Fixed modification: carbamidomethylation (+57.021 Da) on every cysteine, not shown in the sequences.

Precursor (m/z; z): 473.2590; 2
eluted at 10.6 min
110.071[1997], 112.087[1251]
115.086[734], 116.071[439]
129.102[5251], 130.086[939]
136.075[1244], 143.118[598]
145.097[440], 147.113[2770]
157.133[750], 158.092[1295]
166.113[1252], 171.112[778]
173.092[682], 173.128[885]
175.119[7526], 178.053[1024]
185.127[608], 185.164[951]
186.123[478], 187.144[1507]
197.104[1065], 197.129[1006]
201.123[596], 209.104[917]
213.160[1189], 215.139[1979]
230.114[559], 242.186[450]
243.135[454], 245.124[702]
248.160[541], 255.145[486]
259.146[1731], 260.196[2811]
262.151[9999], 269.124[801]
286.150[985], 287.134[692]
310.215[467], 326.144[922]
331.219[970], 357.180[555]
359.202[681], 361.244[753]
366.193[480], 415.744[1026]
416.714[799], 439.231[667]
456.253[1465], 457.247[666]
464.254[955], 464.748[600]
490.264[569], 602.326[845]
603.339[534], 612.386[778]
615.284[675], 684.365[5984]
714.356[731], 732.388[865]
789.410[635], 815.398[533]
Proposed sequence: GREIIDSR, probability 0.70; GREILDSR, probability 0.25
These differ only by I and L, which have the same mass.
Fragment annotation for the leading candidate: 262.151: y(2) | 175.119: y(1) | 684.365: b(6) | 456.253: b(4) | 158.092: y(1)-NH3 | 112.087: Imm-R-NH3 | 197.104: b(2)-NH3 | 464.254: precursor-H2O++ | 326.144: b(3)-NH3 | 732.388: y(6) | 245.124: y(2)-NH3 | 439.231: b(4)-NH3 | 464.748: precursor-NH3++ | 490.264: y(4) | 603.339: y(5)

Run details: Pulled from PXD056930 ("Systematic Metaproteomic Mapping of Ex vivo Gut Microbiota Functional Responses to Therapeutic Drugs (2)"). Experimental condition: organism: human gut metagenome; material: feces (ex vivo cultured gut microbiota). The proteins had been digested by trypsin. Instrument used: Orbitrap Exploris 480. Fragmentation used: HCD.